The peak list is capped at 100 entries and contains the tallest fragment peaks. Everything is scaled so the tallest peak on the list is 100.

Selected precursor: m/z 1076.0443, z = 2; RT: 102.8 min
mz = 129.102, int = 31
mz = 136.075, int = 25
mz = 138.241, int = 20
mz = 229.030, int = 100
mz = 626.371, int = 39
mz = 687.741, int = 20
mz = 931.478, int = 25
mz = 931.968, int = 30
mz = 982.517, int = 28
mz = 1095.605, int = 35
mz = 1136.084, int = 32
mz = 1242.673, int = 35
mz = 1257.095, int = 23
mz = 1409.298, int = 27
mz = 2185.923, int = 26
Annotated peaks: 626.371 is b6 | 982.517 is b9 +PC[Carbamidomethyl]V | 1095.605 is b10 +L | 1242.673 is b11 +F
Candidate: KARQAAPC[Carbamidomethyl]VLFFDELDSIA, probability 90%
Explained intensity: 27%
Backbone bonds with an ion: 4 of 18
Order not shown by the fragments: K1-A6, P7-V9, F12-A19

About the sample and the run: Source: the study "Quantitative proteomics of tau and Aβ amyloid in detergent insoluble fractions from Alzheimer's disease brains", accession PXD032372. Taxon: Homo sapiens. Protease used: Lys-N. MS instrument: Orbitrap Eclipse | fragmentation: HCD.